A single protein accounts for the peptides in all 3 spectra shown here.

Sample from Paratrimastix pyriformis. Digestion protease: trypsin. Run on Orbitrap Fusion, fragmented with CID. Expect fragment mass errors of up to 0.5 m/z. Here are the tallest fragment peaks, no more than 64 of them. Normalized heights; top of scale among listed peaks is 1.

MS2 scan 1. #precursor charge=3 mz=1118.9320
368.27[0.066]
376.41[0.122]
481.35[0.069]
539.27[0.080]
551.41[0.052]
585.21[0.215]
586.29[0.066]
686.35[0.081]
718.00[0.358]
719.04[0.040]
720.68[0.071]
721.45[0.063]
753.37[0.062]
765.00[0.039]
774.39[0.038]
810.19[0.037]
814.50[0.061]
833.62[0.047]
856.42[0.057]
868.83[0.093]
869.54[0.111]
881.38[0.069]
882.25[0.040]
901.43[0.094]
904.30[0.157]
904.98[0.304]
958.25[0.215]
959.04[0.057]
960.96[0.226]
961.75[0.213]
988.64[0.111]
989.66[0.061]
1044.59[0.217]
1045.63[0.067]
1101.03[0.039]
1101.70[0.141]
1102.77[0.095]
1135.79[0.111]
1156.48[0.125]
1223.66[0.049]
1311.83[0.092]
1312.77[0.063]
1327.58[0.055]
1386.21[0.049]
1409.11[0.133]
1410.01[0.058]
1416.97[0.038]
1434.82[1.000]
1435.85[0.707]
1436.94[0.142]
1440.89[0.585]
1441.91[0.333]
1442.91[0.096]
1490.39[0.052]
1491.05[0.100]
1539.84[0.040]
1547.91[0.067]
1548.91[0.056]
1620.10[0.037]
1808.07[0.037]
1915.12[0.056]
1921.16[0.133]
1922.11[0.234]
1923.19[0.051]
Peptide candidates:
1. [TMT6plex]-NLQPAQYGPLEPAGAAIPTTFSSQFYK[TMT6plex] [99%]
Fragment annotation: 376.41 [y1]; 539.27 [y2]; 686.35 [y3]; 814.50 [y4]; 988.64 [y6]; 1135.79 [y7]; 1434.82 [y10]; 718.00 [y10++]; 1547.91 [y11]; 810.19 [y12++]; 1915.12 [y16]; 958.25 [y16++]; 1156.48 [y20++]; 1044.59 [b7]; 1101.70 [b8]; 551.41 [b8++]; 1311.83 [b10]; 1440.89 [b11]; 833.62 [b14++]; 868.83 [b15++]; 1808.07 [b16]; 1921.16 [b17]; 960.96 [b17++]; 1409.11 [b25++]; 1490.39 [b26++]; 1416.97 [y10-H2O]; 901.43 [y5 or y15-NH3++]; 989.66 [y6 13C]; 1045.63 [b7 13C]; 1102.77 [b8 13C]; 1312.77 [b10 13C]; 1435.85 [y10 13C]; 1441.91 [b11 13C]; 1548.91 [y11 13C]

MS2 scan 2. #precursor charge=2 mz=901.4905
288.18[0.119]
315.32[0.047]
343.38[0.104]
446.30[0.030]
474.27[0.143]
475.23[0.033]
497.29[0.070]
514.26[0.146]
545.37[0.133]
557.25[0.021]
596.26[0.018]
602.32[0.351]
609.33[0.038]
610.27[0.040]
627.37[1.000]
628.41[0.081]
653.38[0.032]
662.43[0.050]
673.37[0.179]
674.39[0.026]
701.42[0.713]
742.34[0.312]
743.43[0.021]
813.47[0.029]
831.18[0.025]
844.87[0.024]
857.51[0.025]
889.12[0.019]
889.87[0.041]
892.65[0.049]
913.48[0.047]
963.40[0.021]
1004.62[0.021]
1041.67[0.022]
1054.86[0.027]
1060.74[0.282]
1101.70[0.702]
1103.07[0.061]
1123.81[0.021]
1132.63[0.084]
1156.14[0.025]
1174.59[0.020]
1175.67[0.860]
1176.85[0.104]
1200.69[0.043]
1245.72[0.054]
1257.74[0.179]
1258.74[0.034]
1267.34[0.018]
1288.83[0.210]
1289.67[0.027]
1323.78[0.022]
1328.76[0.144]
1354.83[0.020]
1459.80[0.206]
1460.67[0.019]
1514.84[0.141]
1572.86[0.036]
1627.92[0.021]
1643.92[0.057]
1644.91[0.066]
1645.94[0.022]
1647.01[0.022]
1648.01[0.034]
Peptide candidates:
1. [TMT6plex]-LMAGVPFDDIPELR [99%]
Fragment annotation: 288.18 [y2]; 514.26 [y4]; 627.37 [y5]; 742.34 [y6]; 857.51 [y7]; 1004.62 [y8]; 1101.70 [y9]; 1200.69 [y10]; 1257.74 [y11]; 1328.76 [y12]; 1459.80 [y13]; 343.38 [b1]; 474.27 [b2]; 545.37 [b3]; 602.32 [b4]; 701.42 [b5]; 1060.74 [b8]; 1175.67 [b9]; 1288.83 [b10]; 1514.84 [b12]; 1627.92 [b13]; 497.29 [y4-NH3]; 609.33 [y5-H2O]; 610.27 [y5-NH3]; 315.32 [a1]; 446.30 [a2]; 673.37 [a5]; 892.65 [prec-H2O++]; 475.23 [b2 13C]; 628.41 [y5 13C]; 743.43 [y6 13C]; 1176.85 [b9 13C]; 1258.74 [y11 13C]; 1289.67 [b10 13C]; 1460.67 [y13 13C]

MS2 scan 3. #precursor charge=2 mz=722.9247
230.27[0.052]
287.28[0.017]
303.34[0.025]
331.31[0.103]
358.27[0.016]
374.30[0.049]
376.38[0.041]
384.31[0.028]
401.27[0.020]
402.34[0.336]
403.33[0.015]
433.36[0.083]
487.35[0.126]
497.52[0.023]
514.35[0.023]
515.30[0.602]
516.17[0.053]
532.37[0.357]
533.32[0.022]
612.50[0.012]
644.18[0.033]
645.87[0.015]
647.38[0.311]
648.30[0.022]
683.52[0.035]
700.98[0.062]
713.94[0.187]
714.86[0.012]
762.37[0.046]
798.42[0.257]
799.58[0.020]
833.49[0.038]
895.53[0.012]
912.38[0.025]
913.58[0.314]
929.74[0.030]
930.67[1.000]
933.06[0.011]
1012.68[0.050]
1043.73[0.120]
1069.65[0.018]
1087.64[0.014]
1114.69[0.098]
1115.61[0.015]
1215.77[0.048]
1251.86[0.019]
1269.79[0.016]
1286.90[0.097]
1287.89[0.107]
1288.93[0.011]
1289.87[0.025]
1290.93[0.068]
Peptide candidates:
1. [TMT6plex]-TALPADDVGK[TMT6plex] [99%]
Fragment annotation: 376.38 [y1]; 433.36 [y2]; 532.37 [y3]; 647.38 [y4]; 762.37 [y5]; 833.49 [y6]; 930.67 [y7]; 1043.73 [y8]; 1114.69 [y9]; 331.31 [b1]; 402.34 [b2]; 515.30 [b3]; 683.52 [b5]; 798.42 [b6]; 913.58 [b7]; 1012.68 [b8]; 1069.65 [b9]; 514.35 [y3-H2O]; 384.31 [b2-H2O]; 497.52 [b3-H2O]; 895.53 [b7-H2O]; 303.34 [a1]; 374.30 [a2]; 487.35 [a3]; 713.94 [prec-H2O++]; 403.33 [b2 13C]; 516.17 [b3 13C]; 533.32 [y3 13C]; 648.30 [y4 13C]; 799.58 [b6 13C]; 1115.61 [y9 13C]

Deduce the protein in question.
Uncharacterized protein (PAPYR_8241, A0ABQ8UB27).

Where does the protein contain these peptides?
LMAGVPFDDIPELR (245-258), NLQPAQYGPLEPAGAAIPTTFSSQFYK (317-343), TALPADDVGK (359-368).

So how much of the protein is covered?
Coverage: 51 of 389 residues, 13%.